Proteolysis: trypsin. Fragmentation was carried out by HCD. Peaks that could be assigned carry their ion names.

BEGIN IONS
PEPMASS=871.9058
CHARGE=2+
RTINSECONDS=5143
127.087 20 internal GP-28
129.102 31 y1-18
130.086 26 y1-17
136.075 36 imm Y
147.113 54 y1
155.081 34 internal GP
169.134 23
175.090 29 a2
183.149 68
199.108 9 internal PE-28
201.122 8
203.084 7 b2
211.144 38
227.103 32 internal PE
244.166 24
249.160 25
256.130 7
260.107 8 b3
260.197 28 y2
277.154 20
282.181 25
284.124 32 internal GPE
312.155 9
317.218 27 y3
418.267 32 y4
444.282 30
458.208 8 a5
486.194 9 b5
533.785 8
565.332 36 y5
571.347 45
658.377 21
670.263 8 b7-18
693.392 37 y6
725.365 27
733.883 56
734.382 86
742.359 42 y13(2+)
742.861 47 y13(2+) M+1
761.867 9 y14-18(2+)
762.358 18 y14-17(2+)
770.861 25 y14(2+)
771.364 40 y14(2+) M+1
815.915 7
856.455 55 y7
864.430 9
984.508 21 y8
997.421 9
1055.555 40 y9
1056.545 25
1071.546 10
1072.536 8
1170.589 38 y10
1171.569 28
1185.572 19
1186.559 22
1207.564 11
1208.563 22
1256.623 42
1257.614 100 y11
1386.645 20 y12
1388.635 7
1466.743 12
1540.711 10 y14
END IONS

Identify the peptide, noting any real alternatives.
{"MAGPESDAQYQFTGIK": "99%"}

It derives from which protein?
ATP synthase F(0) complex subunit k, mitochondrial (ATP5MK, Q96IX5), residues 1 to 16.

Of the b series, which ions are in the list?
b2, b3 and b5.